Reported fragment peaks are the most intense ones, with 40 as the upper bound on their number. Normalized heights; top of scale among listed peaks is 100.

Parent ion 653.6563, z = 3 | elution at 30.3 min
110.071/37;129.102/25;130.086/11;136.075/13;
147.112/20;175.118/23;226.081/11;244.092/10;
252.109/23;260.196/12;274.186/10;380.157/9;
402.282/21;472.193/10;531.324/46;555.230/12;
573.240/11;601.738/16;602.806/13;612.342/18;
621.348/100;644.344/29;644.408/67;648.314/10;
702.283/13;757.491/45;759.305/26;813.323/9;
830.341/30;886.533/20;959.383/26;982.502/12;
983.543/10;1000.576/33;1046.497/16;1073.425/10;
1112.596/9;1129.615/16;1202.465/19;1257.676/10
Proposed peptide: HNGYTEGAENELIEKVR
Estimated confidence: 99%
Formula: C83H131N25O30
Share of listed intensity explained: 68%
Bonds covered: 14 of 16
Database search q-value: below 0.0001
Neutral mass: 1957.947 Da
Residues whose order the peaks leave open: H1-N2, G3-Y4
Ion assignments:
110.071/37 immonium H;129.102/25 n/a;130.086/11 n/a;136.075/13 immonium Y;
147.112/20 n/a;175.118/23 y_1;226.081/11 int. EN-H2O;244.092/10 int. EN;
252.109/23 b_2;260.196/12 n/a;274.186/10 y_2;380.157/9 b_7++;
402.282/21 y_3;472.193/10 b_4;531.324/46 y_4;555.230/12 b_5-H2O;
573.240/11 b_5;601.738/16 b_11++;602.806/13 n/a;612.342/18 n/a;
621.348/100 n/a;644.344/29 n/a;644.408/67 y_5;648.314/10 n/a;
702.283/13 b_6;757.491/45 y_6;759.305/26 b_7;813.323/9 n/a;
830.341/30 b_8;886.533/20 y_7;959.383/26 b_9;982.502/12 n/a;
983.543/10 y_8-NH3;1000.576/33 y_8;1046.497/16 n/a;1073.425/10 b_10;
1112.596/9 y_9-NH3;1129.615/16 y_9;1202.465/19 b_11;1257.676/10 y_11

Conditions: The biological source of the sample is Prevotella intermedia ATCC 25611 = DSM 20706. The sample: strain: ATCC 25611; medium: brain-heart infusion and tryptic soy broth with hemin, vitamin K and cysteine; time: 24 h growth. Proteins were digested with trypsin. Acquisition instrument: Orbitrap Fusion Lumos.